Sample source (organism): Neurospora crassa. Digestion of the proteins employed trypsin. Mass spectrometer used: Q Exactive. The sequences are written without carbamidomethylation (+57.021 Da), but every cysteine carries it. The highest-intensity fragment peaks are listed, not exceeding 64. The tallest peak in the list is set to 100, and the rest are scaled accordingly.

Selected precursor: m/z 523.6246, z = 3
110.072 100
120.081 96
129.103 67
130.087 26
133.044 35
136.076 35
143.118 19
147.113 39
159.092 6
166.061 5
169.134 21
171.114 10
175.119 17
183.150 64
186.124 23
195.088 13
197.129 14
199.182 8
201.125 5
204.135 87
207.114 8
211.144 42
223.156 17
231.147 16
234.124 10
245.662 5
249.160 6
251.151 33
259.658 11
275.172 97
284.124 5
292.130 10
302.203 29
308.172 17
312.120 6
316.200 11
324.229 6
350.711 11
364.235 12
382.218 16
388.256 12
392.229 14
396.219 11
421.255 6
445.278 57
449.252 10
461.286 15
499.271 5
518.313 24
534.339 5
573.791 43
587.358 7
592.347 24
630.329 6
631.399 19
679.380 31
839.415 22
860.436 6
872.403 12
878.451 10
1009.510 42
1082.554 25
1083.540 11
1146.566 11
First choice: VPILHGLCSFGIAGK
Est. probability: 0.99
PTMs: only the fixed ones | Elemental formula: C72H117N19O18S | Precursor error: -1.6 ppm | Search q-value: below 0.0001 | Organism: Neurospora crassa | Observed mass: 1567.852 Da | Order taken from the database: V1-P2, G6-L7
Fragment assignments:
110.072 100 immonium H
120.081 96 immonium F
129.103 67 y1-H2O
130.087 26 y1-NH3
133.044 35 immonium C(cam)
136.076 35 none
143.118 19 internal-GL-CO
147.113 39 y1
159.092 6 none
166.061 5 none
169.134 21 a2
171.114 10 internal-GL
175.119 17 none
183.150 64 internal-PI-CO
186.124 23 y2-H2O
195.088 13 internal-HG
197.129 14 b2
199.182 8 none
201.125 5 none
204.135 87 y2
207.114 8 none
211.144 42 internal-PI
223.156 17 internal-LH-CO
231.147 16 none
234.124 10 none
245.662 5 none
249.160 6 none
251.151 33 internal-LH
259.658 11 none
275.172 97 y3
284.124 5 none
292.130 10 internal-SFG
302.203 29 none
308.172 17 internal-LHG
312.120 6 none
316.200 11 none
324.229 6 internal-PIL
350.711 11 none
364.235 12 internal-ILH
382.218 16 none
388.256 12 y4
392.229 14 none
396.219 11 none
421.255 6 internal-ILHG
445.278 57 y5
449.252 10 none
461.286 15 internal-PILH
499.271 5 none
518.313 24 internal-PILHG
534.339 5 none
573.791 43 y11++
587.358 7 none
592.347 24 y6
630.329 6 y12++
631.399 19 none
679.380 31 y7
839.415 22 y8
860.436 6 none
872.403 12 none
878.451 10 none
1009.510 42 y10
1082.554 25 none
1083.540 11 none
1146.566 11 y11